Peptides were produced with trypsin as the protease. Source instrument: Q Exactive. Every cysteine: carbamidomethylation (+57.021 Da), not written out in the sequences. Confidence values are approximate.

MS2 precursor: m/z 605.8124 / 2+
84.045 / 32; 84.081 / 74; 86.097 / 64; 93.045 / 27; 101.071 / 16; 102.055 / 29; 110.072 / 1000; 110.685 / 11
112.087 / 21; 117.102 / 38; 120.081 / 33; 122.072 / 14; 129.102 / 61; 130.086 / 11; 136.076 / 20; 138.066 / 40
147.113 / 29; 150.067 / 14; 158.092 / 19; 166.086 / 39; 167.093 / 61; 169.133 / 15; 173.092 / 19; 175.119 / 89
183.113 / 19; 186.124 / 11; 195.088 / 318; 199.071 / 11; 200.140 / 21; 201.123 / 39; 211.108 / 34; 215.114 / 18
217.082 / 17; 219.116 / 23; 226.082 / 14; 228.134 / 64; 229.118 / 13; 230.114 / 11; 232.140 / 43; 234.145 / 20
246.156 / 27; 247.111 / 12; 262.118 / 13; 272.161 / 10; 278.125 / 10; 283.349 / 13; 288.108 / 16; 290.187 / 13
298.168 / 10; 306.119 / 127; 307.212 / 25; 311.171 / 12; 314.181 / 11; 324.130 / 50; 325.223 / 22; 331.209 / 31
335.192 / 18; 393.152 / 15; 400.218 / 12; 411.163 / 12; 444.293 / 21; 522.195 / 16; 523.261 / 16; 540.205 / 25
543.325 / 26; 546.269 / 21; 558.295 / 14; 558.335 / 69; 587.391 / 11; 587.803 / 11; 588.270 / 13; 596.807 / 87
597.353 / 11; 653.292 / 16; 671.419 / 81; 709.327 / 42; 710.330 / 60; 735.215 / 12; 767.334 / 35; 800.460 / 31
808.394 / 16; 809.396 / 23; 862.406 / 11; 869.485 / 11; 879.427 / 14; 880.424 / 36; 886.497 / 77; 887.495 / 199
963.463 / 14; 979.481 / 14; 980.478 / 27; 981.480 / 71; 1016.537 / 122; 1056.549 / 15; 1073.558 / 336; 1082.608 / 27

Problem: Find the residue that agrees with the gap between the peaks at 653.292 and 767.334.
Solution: Gap 114.042: asparagine (N), residue mass 114.043.

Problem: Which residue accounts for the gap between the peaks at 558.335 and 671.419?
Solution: The residue matching the gap of 113.084 is leucine or isoleucine (L/I), residue mass 113.084.

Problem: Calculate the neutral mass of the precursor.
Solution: First m/z − 1.00728, then × 2: 1209.610 Da.

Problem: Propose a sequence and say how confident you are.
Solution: HGESELNLVGR
Estimated confidence: very high

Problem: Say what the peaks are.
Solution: 175.12 -> y1, 232.14 -> y2, 331.21 -> y3, 444.29 -> y4, 558.34 -> y5, 671.42 -> y6, 800.46 -> y7, 887.50 -> y8, 1016.54 -> y9, 1073.56 -> y10, 195.09 -> b2, 324.13 -> b3, 411.16 -> b4, 540.21 -> b5, 653.29 -> b6, 767.33 -> b7, 880.42 -> b8, 979.48 -> b9, 158.09 -> y1-NH3, 215.11 -> y2-NH3, 314.18 -> y3-NH3, 869.49 -> y8-H2O, 306.12 -> b3-H2O, 393.15 -> b4-H2O, 522.20 -> b5-H2O, 862.41 -> b8-H2O, 167.09 -> a2, 596.81 -> prec-H2O++, 199.07 -> ES-H2O internal, 200.14 -> LN-CO internal, 217.08 -> ES internal, 228.13 -> LN internal, 84.05 -> imm E-H2O, 86.10 -> imm L/I, 102.06 -> imm E, 110.07 -> imm H, 112.09 -> imm R-NH3

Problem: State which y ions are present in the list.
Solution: y1, y2, y3, y4, y5, y6, y7, y8, y9 and y10.

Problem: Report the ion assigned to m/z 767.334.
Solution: The ion at m/z 767.334 is b7, corresponding to the first 7 residues (HGESELN), charge 1+.

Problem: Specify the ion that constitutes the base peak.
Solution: The peak at m/z 110.072 is imm H: the immonium ion of histidine.